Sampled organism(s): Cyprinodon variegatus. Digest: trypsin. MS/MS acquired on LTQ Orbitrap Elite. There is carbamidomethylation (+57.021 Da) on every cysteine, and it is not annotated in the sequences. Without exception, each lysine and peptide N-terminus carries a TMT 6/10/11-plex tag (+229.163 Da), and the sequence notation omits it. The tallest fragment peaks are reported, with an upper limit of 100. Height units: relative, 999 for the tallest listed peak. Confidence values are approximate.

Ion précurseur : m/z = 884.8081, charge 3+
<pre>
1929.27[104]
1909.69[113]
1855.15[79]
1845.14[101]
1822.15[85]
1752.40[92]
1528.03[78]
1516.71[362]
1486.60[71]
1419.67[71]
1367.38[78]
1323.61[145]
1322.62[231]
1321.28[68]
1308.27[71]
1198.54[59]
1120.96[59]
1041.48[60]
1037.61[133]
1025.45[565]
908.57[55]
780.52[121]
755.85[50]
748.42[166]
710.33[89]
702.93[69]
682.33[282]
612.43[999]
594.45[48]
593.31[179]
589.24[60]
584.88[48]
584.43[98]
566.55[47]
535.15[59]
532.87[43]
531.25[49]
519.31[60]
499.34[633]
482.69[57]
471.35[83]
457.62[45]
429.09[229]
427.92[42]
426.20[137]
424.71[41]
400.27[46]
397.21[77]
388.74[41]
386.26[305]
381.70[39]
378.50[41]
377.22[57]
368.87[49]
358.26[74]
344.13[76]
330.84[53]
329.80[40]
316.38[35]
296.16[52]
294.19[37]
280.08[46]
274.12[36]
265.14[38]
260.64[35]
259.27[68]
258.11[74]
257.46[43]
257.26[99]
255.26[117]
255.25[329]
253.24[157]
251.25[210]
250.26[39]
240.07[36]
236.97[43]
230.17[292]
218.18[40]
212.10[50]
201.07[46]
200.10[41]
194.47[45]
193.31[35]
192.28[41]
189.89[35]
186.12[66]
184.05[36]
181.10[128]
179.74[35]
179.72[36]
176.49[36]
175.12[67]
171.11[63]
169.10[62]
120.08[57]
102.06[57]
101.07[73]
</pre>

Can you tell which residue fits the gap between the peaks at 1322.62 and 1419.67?
The distance between the peaks is 97.05, which fits the residue mass of proline (P), 97.05.

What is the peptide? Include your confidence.
  GVIIPAQEVPPPTVPMDYSWAR	near certain

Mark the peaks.
101.07: imm. Q | 102.06: imm. E | 169.10: PA internal | 175.12: y(1) | 200.10: AQ internal | 230.17: tag ion | 258.11: QE internal | 274.12: SW internal | 296.16: PPT internal | 344.13: PMD internal | 358.26: a(2) | 386.26: b(2) | 426.20: PAQE internal | 471.35: a(3) | 499.34: b(3) | 584.43: a(4) | 612.43: b(4) | 682.33: y(5) | 710.33: y(12)²⁺ | 780.52: b(6) | 908.57: b(7) | 1025.45: y(8) | 1037.61: b(8) | 1322.62: y(11) | 1419.67: y(12) | 1516.71: y(13)

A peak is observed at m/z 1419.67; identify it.
m/z 1419.67 is assigned as y(12), that is, the last 12 residues (PPTVPMDYSWAR), charge 1+.

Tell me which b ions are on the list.
b2, b3, b4, b6, b7 and b8.

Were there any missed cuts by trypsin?
No missed cleavages.